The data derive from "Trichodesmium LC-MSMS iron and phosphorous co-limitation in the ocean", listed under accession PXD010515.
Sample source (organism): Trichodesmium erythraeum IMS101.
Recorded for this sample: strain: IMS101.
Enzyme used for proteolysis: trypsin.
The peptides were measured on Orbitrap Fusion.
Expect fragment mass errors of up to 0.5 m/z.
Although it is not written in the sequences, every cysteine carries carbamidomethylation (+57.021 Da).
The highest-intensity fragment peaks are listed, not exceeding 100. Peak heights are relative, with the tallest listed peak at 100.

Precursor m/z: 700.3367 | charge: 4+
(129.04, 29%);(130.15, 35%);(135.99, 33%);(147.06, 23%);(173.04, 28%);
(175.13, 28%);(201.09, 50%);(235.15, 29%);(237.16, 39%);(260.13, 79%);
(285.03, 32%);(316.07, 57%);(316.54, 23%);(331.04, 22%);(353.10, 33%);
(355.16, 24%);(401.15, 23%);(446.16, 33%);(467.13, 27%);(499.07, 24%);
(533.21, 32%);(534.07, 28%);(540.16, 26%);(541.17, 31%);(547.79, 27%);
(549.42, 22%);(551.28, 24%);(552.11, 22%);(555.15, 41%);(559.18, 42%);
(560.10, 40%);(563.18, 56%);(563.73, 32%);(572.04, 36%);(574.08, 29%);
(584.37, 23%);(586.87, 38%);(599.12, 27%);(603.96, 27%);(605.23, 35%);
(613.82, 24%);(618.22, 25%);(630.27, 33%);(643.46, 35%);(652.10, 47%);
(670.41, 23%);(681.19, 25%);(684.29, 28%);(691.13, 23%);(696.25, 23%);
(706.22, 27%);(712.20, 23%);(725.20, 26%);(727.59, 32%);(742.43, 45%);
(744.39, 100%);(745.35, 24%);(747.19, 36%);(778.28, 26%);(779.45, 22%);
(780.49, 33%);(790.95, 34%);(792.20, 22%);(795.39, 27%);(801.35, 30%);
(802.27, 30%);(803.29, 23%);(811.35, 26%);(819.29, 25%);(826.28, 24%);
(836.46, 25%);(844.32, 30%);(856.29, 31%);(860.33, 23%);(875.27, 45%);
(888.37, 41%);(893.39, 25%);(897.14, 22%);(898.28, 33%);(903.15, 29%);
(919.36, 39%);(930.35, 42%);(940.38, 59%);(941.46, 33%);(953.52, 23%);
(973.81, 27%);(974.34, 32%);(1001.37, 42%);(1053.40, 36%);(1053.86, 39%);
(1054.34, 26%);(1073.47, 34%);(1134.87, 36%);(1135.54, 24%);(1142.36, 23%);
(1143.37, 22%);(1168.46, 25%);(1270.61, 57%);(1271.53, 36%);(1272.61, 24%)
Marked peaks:
y2 260.13
y11 1270.61
b3 316.07
b2 201.09
y5 559.18
y18++ 1053.86
y19++ 1134.87
y11 M+1 1271.53
y20+++ 790.95
Imm-Y 135.99
y4 446.16
y14++ 801.35
y1-H2O 129.04
a2 173.04
y12+++ 467.13
y16++ 893.39
a4 or y7++ 401.15
y1 147.06
Rank 1: ISDLTYCCGQDSKPDEEKIIADLK [confident]
Modified residues: only the fixed ones | Chemical formula: C118H192N30O44S2 | Matched intensity: 21% | Backbone bonds with an ion: 13 of 23 | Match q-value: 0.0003 | Source protein: Lipase, class 3 (Tery_1685, Q114W8) | Protein's organism: Trichodesmium erythraeum | Order taken from the database: I1-S2, G9-Q10, D11-S12, P14-I19, A21-D22